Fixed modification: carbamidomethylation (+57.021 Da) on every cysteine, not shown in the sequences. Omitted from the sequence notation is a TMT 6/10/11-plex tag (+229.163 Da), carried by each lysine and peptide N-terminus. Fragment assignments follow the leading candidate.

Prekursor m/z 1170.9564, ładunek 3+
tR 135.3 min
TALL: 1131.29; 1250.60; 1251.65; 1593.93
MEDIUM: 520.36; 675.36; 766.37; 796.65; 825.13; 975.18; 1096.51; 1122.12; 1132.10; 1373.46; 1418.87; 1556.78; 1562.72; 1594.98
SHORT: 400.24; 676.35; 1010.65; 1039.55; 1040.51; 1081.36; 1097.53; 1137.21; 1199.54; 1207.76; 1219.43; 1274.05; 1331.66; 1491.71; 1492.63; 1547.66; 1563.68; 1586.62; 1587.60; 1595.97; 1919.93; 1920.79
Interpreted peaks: 1039.55 = y8, 520.36 = y8^2, 1096.51 = y9 +G, 796.65 = y14^2, 825.13 = y15^2 +G, 975.18 = y18^2 +GQD, 1010.65 = y19^2 +A, 1131.29 = y22^2 +P[+15.9949]GA, 1373.46 = y27^2, 1556.78 = y31^2, 400.24 = b2 +GI, 766.37 = b6, 1250.60 = b11, 1491.71 = b14 +P[+15.9949]GA, 1562.72 = b15 +A, 1919.93 = b19, 1122.12 = y22-H2O^2, 1207.76 = y24-NH3^2 or b24^2, 1040.51 = y8 M+1, 1097.53 = y9 M+1, 1251.65 = b11 M+1, 1492.63 = b14 M+1, 1563.68 = b15 M+1, 1920.79 = b19 M+1
Shortlist:
1. GIP[+15.9949]GPVGEQGLP[+15.9949]GAAGQDGPP[+15.9949]GPMGPP[+15.9949]GLP[+15.9949]GLK, probability 25%
Observed mass: 3509.847 Da

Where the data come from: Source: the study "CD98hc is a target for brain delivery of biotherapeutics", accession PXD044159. Organism of origin: Homo sapiens. The study engineers an Fc-based transport vehicle binding CD98hc (SLC3A2) to carry antibodies across the blood-brain barrier, and characterises its kinetics and biodistribution in knock-in mice and cynomolgus monkeys. These runs are TMT-multiplexed proteomics of isolated brain vessels (capillaries), likely used to profile membrane transporter targets such as CD98hc at the blood-brain barrier. The runs are two TMT sets, each split into 8 high-pH fractions. Digested with trypsin. Spectra were acquired by CID fragmentation; the instrument was Orbitrap Fusion. Expect fragment mass errors of up to 0.5 m/z.